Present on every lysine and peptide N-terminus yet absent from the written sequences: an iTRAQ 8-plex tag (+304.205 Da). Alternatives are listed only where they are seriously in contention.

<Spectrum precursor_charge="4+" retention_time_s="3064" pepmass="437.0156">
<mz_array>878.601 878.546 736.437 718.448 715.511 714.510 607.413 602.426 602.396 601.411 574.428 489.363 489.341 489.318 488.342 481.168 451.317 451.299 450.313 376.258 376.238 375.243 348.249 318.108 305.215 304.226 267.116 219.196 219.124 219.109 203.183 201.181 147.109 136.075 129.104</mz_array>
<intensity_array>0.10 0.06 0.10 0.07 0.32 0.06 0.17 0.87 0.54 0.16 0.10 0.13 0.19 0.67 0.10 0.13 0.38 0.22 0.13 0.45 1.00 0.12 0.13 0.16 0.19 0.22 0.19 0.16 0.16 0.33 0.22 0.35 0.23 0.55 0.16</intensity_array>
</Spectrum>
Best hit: AILIYMEGVK [0.99]
Molecular formula: C67[13C]14H137N17[15N]2O20S | Error: -4.9 ppm | Share of listed intensity explained: 39% | Bond coverage: 8 of 9 | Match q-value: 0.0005 | Precursor neutral mass: 1744.033 Da
Ions assigned:
602.426	b3
136.075	imm(Y)
376.258	b1
451.317	y1
715.511	b4
305.215	tag ion
489.341	b2
607.413	y3
348.249	a1
574.428	a3
736.437	y4
718.448	y4-18
878.546	b5

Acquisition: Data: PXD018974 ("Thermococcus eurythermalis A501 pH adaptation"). The sample comes from Thermococcus eurythermalis. Sample details: strain: A501; material: cells; medium: Thermococcales rich medium; time: mid-exponential phase; mixed conditions: pH 4, pH 7 (control), pH 9; genome: CP008887-CP008888. Cleaved with trypsin. The spectra were recorded on TripleTOF 5600.